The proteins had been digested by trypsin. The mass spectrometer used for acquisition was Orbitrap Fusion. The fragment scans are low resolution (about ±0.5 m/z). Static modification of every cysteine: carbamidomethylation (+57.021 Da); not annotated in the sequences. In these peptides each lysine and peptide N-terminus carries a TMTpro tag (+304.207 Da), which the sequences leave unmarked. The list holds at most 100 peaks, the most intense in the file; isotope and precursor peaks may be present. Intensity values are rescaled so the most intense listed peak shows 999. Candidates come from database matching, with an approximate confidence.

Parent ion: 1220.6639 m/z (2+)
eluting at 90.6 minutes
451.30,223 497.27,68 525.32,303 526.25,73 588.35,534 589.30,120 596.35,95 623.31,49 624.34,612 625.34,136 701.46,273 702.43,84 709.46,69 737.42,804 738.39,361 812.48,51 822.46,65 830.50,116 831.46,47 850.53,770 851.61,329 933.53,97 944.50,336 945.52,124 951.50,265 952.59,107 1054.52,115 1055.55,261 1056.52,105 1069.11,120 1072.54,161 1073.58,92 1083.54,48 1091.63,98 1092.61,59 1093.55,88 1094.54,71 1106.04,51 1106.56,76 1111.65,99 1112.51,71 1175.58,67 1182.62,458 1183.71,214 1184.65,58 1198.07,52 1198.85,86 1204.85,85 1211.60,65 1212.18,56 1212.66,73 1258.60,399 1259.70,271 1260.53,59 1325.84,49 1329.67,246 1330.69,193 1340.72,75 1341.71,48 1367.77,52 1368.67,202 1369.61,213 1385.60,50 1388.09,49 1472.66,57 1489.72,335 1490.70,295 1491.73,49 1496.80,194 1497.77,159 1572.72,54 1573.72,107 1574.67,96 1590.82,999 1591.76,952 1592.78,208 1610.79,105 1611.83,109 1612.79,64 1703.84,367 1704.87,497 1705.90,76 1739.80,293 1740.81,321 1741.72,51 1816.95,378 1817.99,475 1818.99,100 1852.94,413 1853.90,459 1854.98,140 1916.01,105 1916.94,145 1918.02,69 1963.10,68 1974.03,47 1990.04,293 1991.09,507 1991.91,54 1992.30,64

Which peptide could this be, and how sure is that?
1) GYVLITCAWQNEIHK [very high]

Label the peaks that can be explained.
451.30,y1
497.27,a2
525.32,b2
526.25,b2 13C
588.35,y2
589.30,y2 13C
596.35,a3
624.34,b3
625.34,b3 13C
701.46,y3
702.43,y3 13C
709.46,a4
737.42,b4
738.39,b4 13C
812.48,y4-H2O
822.46,a5
830.50,y4
831.46,y4 13C
850.53,b5
851.61,b5 13C
933.53,b6-H2O
944.50,y5
945.52,y5 13C
951.50,b6
952.59,b6 13C
1054.52,y6-H2O
1055.55,y6-NH3
1056.52,y6-NH3 13C
1072.54,y6
1073.58,y6 13C
1083.54,a7
1093.55,b7-H2O
1094.54,b7-H2O 13C
1111.65,b7
1112.51,b7 13C
1182.62,b8
1183.71,b8 13C
1211.60,p-H2O(2+)
1258.60,y7
1259.70,y7 13C
1329.67,y8
1330.69,y8 13C
1340.72,a9
1368.67,b9
1369.61,b9 13C
1472.66,y9-NH3
1489.72,y9
1490.70,y9 13C
1496.80,b10
1497.77,b10 13C
1572.72,y10-H2O
1573.72,y10-NH3
1574.67,y10-NH3 13C
1590.82,y10
1591.76,y10 13C
1610.79,b11
1611.83,b11 13C
1703.84,y11
1739.80,b12
1740.81,b12 13C
1816.95,y12
1817.99,y12 13C
1852.94,b13
1853.90,b13 13C
1916.01,y13
1916.94,y13 13C
1990.04,b14

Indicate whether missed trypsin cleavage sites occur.
There are none.

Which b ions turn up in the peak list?
b2, b3, b4, b5, b6, b7, b8, b9, b10, b11, b12, b13 and b14.